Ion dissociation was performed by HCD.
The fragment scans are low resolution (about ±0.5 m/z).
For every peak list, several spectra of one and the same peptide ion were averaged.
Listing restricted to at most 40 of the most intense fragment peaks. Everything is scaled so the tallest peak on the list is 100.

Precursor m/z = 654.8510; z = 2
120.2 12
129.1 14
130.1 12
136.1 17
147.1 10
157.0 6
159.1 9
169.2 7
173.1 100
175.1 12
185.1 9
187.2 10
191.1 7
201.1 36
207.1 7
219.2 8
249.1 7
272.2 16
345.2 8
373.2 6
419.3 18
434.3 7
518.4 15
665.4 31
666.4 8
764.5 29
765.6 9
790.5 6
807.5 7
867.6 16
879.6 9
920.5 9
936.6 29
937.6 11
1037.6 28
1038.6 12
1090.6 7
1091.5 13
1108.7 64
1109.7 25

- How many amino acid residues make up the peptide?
  A total of 12 residues.

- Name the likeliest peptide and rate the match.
  TVATGDVFVFPR [very strong]

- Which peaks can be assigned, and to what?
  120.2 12 imm. F
129.1 14 ?
130.1 12 ?
136.1 17 ?
147.1 10 ?
157.0 6 y_1-H2O
159.1 9 ?
169.2 7 ?
173.1 100 a_2
175.1 12 y_1
185.1 9 ?
187.2 10 ?
191.1 7 ?
201.1 36 b_2
207.1 7 ?
219.2 8 ?
249.1 7 ?
272.2 16 b_3 or y_2
345.2 8 a_4
373.2 6 b_4
419.3 18 y_3
434.3 7 ?
518.4 15 y_4
665.4 31 y_5
666.4 8 y_5 isotope
764.5 29 y_6
765.6 9 y_6 isotope
790.5 6 ?
807.5 7 ?
867.6 16 ?
879.6 9 y_7
920.5 9 ?
936.6 29 y_8
937.6 11 y_8 isotope
1037.6 28 y_9 or b_10
1038.6 12 ?
1090.6 7 y_10-H2O
1091.5 13 y_10-NH3
1108.7 64 y_10
1109.7 25 y_10 isotope